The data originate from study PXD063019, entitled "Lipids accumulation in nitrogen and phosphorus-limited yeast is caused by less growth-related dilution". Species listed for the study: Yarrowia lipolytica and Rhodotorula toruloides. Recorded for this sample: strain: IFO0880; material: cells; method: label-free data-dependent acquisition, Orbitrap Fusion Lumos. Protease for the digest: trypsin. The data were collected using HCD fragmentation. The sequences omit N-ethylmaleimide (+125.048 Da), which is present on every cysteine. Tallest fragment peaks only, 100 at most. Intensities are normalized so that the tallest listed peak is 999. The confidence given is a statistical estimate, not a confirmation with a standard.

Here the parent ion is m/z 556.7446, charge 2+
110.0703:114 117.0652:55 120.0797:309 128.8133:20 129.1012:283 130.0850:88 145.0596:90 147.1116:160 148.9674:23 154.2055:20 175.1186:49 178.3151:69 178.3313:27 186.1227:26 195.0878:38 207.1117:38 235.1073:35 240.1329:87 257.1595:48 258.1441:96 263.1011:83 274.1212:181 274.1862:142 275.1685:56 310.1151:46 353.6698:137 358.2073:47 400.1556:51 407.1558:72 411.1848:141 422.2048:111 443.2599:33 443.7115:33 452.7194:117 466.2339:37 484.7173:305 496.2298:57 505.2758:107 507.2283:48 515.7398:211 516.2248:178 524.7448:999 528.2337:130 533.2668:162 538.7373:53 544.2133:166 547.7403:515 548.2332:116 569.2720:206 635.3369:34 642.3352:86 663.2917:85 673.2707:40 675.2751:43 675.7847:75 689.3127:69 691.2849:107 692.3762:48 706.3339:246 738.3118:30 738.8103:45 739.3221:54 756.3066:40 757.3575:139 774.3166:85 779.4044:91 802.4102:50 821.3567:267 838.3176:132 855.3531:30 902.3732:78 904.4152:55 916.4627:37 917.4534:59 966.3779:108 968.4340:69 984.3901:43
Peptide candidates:
  GSFDHFM(ox)QK - high, 99%
Chemical formula: C49H69N13O15S
Matched intensity: 75%
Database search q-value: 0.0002
Measured neutral mass: 1111.475 Da
Stretches of unproven order: none
Matched peaks:
110.0703  immonium H
117.0652  a2
120.0797  immonium F
129.1012  y1-H2O
130.0850  y1-NH3
145.0596  b2
147.1116  y1
207.1117  internal-SF-CO
235.1073  internal-SF
257.1595  y2-H2O
258.1441  y2-NH3
263.1011  internal-FD
274.1212  b3-H2O
275.1685  y2
353.6698  y5++
358.2073  y3-CH4SO
407.1558  b4
411.1848  y6++
422.2048  y3
452.7194  y7-CH4SO++
484.7173  y7++
505.2758  y4-CH4SO
524.7448  precursor-CH4SO++
528.2337  y8++
544.2133  b5
547.7403  precursor-H2O++
548.2332  precursor-NH3++
569.2720  y4
642.3352  y5-CH4SO
663.2917  a6
673.2707  b6-H2O
689.3127  y5-NH3
691.2849  b6
706.3339  y5
757.3575  y6-CH4SO
774.3166  b7-CH4SO
821.3567  y6
838.3176  b7
902.3732  b8-CH4SO
966.3779  b8
968.4340  y7